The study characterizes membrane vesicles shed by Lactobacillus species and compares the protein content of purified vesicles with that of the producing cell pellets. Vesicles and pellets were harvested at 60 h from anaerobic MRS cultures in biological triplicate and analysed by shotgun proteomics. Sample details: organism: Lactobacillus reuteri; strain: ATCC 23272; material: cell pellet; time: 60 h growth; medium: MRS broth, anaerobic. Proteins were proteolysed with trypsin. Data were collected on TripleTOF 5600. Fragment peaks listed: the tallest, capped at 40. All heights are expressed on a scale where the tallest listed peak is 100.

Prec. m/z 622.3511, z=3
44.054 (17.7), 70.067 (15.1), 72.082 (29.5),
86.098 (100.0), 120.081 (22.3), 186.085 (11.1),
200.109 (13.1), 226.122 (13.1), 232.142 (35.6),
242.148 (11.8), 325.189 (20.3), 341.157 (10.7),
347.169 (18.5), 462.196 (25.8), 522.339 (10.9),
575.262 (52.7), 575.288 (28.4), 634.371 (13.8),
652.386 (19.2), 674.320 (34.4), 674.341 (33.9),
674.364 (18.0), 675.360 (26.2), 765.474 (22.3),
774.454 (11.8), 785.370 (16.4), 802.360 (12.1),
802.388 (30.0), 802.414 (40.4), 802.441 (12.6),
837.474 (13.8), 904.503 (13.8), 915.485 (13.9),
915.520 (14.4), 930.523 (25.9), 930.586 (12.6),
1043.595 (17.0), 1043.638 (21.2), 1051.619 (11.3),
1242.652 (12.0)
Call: ANPQVITLLLQVLDDGR
Posterior probability: 0.99
Calculated mass: 1864.0418 Da
Error: -5.5 ppm
Bonds covered: 9 of 16
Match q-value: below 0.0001
Measured neutral mass: 1864.031 Da
Peak identities: 70.067 = immonium P, 72.082 = immonium V, 86.098 = immonium L/I, 186.085 = b2, 226.122 = internal-PQ, 232.142 = y2, 242.148 = internal-LQ, 325.189 = internal-PQV, 347.169 = y3, 462.196 = y4, 575.288 = y5, 674.341 = y6, 785.370 = y7-NH3, 802.414 = y7, 837.474 = b8, 915.485 = y8